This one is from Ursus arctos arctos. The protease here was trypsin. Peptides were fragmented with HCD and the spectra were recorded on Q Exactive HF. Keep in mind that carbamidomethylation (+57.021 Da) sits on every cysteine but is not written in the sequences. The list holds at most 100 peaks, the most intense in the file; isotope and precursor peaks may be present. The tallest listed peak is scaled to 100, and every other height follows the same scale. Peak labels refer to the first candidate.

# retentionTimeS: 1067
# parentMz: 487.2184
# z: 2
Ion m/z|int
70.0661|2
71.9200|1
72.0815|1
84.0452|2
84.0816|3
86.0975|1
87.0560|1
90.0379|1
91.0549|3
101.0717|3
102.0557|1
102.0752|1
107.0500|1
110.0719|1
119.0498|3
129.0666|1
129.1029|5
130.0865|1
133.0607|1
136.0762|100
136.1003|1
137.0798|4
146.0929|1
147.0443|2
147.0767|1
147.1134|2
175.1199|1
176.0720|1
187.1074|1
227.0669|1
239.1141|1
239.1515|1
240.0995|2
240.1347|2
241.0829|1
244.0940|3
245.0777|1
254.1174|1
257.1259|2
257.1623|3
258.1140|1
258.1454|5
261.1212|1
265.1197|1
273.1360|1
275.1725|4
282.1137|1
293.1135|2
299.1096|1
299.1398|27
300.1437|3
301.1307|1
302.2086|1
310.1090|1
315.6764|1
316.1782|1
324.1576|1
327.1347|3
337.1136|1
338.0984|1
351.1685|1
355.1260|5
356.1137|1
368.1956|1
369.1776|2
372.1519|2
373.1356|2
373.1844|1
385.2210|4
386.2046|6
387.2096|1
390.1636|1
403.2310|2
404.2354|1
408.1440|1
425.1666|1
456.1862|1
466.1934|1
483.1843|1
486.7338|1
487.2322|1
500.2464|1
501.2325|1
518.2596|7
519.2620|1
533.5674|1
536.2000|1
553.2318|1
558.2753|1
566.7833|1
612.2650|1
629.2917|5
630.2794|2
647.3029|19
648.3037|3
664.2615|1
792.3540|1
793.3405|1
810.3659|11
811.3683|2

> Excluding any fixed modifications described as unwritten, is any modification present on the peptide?
Nope.

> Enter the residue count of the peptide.
Residue count: 7.

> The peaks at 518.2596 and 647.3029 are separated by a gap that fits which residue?
With a residue mass of 129.0426, glutamate (E) matches the gap of 129.0433.

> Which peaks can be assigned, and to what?
y1 = 147.1134, y2 = 275.1725, y3 = 403.2310, y4 = 518.2596, y5 = 647.3029, y5^2+ = 324.1576, y6 = 810.3659, b2 = 327.1347, y1-H2O = 129.1029, y1-NH3 = 130.0865, y2-H2O = 257.1623, y2-NH3 = 258.1454, y3-H2O = 385.2210, y3-NH3 = 386.2046, y4-H2O = 500.2464, y4-NH3 = 501.2325, y5-H2O = 629.2917, y5-NH3 = 630.2794, y6-H2O = 792.3540, y6-NH3 = 793.3405, a2 = 299.1398, ED-H2O internal = 227.0669, DQ internal = 244.0940, ED internal = 245.0777, QQ internal = 257.1259, YE-CO internal = 265.1197, YE internal = 293.1135, EDQ-H2O internal = 355.1260, DQQ internal = 372.1519, EDQ internal = 373.1356, YED internal = 408.1440, YEDQ internal = 536.2000, E-H2O immonium = 84.0452, K-NH3 immonium = 84.0816, Q immonium = 101.0717, E immonium = 102.0557, Y immonium = 136.0762, Q immonium isotope = 102.0752, Y immonium isotope = 137.0798, a2 isotope = 300.1437, y3-NH3 isotope = 387.2096, y3 isotope = 404.2354, y4 isotope = 519.2620, y5 isotope = 648.3037, y6 isotope = 811.3683

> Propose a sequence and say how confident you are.
YYEDQQK, probability 99%

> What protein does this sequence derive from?
Fibrinogen alpha chain (A0A452RFM8, Ursus americanus), residues 196 to 202; it is shared, with other genes numbering 2.

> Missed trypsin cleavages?
No, none.